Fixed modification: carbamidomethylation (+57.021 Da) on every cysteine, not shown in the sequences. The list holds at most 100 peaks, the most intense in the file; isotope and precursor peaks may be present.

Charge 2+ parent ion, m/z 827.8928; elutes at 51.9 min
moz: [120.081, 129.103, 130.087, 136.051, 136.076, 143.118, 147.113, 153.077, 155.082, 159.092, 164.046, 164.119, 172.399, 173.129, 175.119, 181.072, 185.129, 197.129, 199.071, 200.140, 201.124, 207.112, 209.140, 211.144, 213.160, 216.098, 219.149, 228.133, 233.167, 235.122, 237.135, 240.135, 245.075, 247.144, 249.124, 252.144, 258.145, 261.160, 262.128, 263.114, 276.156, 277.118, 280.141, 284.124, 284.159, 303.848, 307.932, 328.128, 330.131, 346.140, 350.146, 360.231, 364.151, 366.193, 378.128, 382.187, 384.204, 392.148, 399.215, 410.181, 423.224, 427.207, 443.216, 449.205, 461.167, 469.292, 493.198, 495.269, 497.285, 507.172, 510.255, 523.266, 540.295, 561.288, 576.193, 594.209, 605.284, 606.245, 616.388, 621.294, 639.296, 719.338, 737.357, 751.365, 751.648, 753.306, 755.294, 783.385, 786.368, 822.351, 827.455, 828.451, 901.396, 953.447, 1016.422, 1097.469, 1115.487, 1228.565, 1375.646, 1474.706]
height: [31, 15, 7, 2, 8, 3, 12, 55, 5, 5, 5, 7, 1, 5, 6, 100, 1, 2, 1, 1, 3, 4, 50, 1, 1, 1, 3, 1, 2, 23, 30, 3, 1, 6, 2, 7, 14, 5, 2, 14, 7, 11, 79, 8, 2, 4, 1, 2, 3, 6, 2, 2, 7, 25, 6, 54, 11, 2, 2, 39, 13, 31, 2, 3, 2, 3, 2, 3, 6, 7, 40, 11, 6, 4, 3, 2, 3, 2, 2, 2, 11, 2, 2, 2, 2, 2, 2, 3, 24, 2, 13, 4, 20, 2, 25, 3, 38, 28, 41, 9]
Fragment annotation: 147.113 -> y1, 276.156 -> y2, 423.224 -> y3, 510.255 -> y4, 639.296 -> y5, 786.368 -> y6, 901.396 -> y7, 1016.422 -> y8, 1115.487 -> y9, 1228.565 -> y10, 1375.646 -> y11, 1474.706 -> y12, 181.072 -> b1, 280.141 -> b2, 427.207 -> b3, 540.295 -> b4, 129.103 -> y1-H2O, 130.087 -> y1-NH3, 258.145 -> y2-H2O, 621.294 -> y5-H2O, 1097.469 -> y9-H2O, 262.128 -> b2-H2O, 153.077 -> a1, 252.144 -> a2, 399.215 -> a3, 213.160 -> internal IV, 219.149 -> internal VF-CO, 233.167 -> internal FI-CO, 247.144 -> internal VF, 249.124 -> internal FE-CO, 261.160 -> internal FI, 277.118 -> internal FE, 330.131 -> internal VDD, 346.140 -> internal FES-H2O, 360.231 -> internal VFI, 364.151 -> internal FES, 378.128 -> internal DDF, 392.148 -> internal DFE, 443.216 -> internal IVDD, 507.172 -> internal DDFE, 120.081 -> imm F
Assignment: [+43.0058]-HVFIVDDFESFEK
Match confidence: 0.85
PTMs: carbamylation on the N-terminus; Chemical formula: C77H107N17O24; Theoretical neutral mass: 1653.7675 Da; Mass error: +2.1 ppm; Bond coverage: 12 of 12; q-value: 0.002; Protein match: Collagen alpha-1(XII) chain (Col12a1, Q60847); Position in protein: 2481-2493; Order not shown by the fragments: none

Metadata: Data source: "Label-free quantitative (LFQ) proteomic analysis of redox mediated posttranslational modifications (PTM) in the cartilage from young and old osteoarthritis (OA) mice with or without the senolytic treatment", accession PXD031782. The specimen is from Mus musculus. The study asks whether intra-articular senolytic treatment (UBX0101, a p53/MDM2 interaction inhibitor) changes oxidative post-translational modifications (advanced glycation and lipoxidation end products) and protein abundance in knee joint cartilage of young and aged mice with surgically induced osteoarthritis. Young (10 week) and aged (19 month) male mice received anterior cruciate ligament transection and then vehicle or UBX0101 injections, and cartilage proteins were analysed by label-free proteomics. The sample: strain: C57BL/6; material: knee joint cartilage; health: osteoarthritis (anterior cruciate ligament transection). Enzyme: trypsin. What were the spectra measured on? Q Exactive HF.